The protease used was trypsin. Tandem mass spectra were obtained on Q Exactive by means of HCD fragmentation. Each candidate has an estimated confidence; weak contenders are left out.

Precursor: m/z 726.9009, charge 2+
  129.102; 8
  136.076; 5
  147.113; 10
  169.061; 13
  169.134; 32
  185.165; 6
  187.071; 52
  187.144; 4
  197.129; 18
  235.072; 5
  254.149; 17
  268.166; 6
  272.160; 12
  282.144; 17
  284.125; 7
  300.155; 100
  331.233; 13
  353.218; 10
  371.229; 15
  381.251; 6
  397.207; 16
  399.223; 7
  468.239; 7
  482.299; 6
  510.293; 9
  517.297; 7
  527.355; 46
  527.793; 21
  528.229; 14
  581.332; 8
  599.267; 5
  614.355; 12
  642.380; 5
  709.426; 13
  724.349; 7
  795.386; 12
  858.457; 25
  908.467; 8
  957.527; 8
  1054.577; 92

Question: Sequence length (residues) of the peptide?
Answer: 14 residues in total.

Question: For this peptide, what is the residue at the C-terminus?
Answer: K, that is, lysine.

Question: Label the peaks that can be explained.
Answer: y1-18 at 129.102 | y1 at 147.113 | b2-18 at 169.061 | VP-28 internal at 169.134 | b2 at 187.071 | VP internal at 197.129 | PVA internal at 268.166 | a3 at 272.160 | b3-18 at 282.144 | b3 at 300.155 | y3 at 331.233 | a4 at 371.229 | PVAI internal at 381.251 | b4 at 399.223 | y5 at 527.355 | y10(2+) at 527.793 | PVSED internal at 528.229 | y6 at 642.380 | y8 at 858.457 | y9 at 957.527 | y10 at 1054.577

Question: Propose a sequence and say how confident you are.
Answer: EGLVPVSEDPVAIK
P(correct): 0.99

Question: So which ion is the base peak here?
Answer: The peak at m/z 300.155 is b3: the first 3 residues (EGL), charge 1+.

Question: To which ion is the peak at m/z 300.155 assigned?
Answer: The signal at m/z 300.155 corresponds to b3, namely the first 3 residues (EGL), charge 1+.